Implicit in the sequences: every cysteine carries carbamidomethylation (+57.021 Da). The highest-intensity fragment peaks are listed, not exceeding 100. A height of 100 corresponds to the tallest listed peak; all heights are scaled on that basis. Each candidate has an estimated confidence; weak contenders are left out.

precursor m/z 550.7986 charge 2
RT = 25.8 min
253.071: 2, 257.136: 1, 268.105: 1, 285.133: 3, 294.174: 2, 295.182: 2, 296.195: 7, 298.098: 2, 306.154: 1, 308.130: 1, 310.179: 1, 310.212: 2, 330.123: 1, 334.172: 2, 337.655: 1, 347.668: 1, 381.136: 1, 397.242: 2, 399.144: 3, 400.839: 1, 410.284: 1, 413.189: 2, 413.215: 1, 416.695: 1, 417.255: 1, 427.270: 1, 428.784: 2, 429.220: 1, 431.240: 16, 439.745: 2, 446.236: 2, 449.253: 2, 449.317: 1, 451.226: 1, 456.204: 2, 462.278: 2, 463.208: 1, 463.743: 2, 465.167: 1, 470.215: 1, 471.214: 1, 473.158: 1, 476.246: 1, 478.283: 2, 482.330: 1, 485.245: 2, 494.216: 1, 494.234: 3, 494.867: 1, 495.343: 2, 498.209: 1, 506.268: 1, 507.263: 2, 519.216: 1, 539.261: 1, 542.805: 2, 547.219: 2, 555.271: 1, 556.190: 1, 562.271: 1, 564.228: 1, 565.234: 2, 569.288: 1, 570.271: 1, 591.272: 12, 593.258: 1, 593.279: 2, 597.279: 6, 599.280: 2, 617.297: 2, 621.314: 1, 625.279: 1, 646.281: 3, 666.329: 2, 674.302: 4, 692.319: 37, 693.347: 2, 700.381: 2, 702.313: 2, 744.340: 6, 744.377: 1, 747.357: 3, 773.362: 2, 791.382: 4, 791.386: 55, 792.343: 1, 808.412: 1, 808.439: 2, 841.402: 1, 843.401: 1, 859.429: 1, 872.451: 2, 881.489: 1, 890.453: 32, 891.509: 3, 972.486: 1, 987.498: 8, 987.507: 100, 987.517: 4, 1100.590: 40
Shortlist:
1) LPVVTCHFK (confident, 99%)
Theoretical neutral mass: 1099.5848 Da
Precursor error: -2.0 ppm
Cleavages seen: 6 of 8
Observed mass: 1099.583 Da
Residues whose order the peaks leave open: H7-K9
Assignments:
987.507  y8
791.386  y6
1100.590  parent
692.319  y5
890.453  y7
431.240  y3
591.272  y4
296.195  int PVV
674.302  y5-H2O
285.133  int HF
399.144  int TCH
310.212  b3
872.451  y7-H2O
298.098  int CH
397.242  int PVVT
337.655  y5-H2O++
498.209  int VTCH
381.136  int TCH-H2O

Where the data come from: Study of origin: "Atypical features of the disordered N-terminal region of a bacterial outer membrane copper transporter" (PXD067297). The sample material stems from Caulobacter vibrioides NA1000. The sample: strain: NA1000; medium: PYE. The protease used was trypsin. Mass spectrometer used: timsTOF Pro.